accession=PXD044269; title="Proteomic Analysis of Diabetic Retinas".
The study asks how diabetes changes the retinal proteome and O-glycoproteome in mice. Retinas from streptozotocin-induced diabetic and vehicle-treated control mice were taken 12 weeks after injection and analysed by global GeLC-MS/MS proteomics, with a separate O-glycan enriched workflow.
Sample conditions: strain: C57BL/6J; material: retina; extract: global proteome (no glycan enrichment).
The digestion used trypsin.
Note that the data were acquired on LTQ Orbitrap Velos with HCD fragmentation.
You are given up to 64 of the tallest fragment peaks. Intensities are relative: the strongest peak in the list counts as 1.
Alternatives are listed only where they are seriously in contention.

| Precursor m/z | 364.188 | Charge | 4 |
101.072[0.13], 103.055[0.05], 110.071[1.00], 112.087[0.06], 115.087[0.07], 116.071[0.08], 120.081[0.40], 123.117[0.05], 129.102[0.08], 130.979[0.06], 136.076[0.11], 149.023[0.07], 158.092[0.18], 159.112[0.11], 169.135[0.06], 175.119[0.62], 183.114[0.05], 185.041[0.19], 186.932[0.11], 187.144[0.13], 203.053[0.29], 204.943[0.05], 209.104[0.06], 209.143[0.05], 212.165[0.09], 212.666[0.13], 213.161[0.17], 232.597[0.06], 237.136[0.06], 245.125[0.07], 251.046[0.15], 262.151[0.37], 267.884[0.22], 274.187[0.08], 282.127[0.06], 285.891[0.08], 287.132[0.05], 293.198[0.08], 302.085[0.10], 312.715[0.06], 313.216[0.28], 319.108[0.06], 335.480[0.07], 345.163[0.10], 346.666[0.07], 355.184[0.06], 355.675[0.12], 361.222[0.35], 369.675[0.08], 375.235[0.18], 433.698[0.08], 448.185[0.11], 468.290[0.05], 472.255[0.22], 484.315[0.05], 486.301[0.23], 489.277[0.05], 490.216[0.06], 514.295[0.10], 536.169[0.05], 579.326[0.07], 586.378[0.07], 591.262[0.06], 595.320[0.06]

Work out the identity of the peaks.
175.119 y1; 274.187 y2; 361.222 y3; 489.277 y4; 490.216 b5; 591.262 b6; 433.698 b8(2+); 158.092 y1-17; 472.255 y4-17; 287.132 b6-18(2+); 101.072 imm Q; 110.071 imm H; 112.087 imm R-17; 120.081 imm F

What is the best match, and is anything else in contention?
GSHAHTFQVQSVR (0.99)

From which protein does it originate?
Beta-crystallin A4 (Cryba4, Q9JJV0), residues 180 to 192.

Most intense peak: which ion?
m/z 110.071 = imm H; the immonium ion of histidine.

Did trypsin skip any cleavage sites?
Zero.

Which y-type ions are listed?
y1, y2, y3 and y4.